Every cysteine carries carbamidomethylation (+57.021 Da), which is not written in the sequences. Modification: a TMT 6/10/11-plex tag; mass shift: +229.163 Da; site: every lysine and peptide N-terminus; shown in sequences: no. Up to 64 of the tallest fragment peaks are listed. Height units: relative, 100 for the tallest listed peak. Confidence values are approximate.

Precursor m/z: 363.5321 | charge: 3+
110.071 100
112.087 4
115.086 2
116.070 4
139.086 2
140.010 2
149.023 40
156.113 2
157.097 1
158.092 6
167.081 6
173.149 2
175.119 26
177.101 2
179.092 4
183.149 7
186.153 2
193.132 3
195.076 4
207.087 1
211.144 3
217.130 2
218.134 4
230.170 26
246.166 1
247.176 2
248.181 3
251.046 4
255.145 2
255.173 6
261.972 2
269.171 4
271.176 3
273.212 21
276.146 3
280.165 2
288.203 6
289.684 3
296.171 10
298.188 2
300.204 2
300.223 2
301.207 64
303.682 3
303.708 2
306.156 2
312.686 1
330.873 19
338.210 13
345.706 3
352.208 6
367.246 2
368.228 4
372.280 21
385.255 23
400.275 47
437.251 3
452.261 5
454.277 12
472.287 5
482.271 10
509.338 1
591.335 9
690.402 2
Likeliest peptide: AVHS[Phospho]PIR
Confidence: confident
Calculated monoisotopic mass: 1087.5742 Da; Precursor mass error: +0.2 ppm; Cleavages seen: 6 of 6; Measured neutral mass: 1087.574 Da; Stretches of unproven order: none
Explained peaks: 110.071 (H immonium) | 112.087 (R-NH3 immonium) | 158.092 (y1-NH3) | 175.119 (y1) | 183.149 (int PI-CO) | 193.132 (y3^2+) | 211.144 (int PI) | 230.170 (tag ion) | 269.171 (b3^2+) | 271.176 (y2-NH3) | 273.212 (a1) | 288.203 (y2) | 296.171 (y5-H3PO4^2+) | 301.207 (b1) | 303.682 (b4-H3PO4^2+) | 330.873 (precursor-H3PO4^3+) | 345.706 (y6-H3PO4^2+) | 352.208 (b5-H3PO4^2+) | 367.246 (y3-H2O) | 368.228 (y3-NH3) | 372.280 (a2) | 385.255 (y3) | 400.275 (b2) | 454.277 (y4-H3PO4) | 509.338 (a3) | 591.335 (y5-H3PO4) | 690.402 (y6-H3PO4)

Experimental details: The biological source of the sample is Homo sapiens. Sample conditions: strain: HuCCT1; material: biliary tract cancer cells; extract: IMAC phosphopeptide enrichment. Digestion of the proteins employed trypsin. MS instrument: Q Exactive.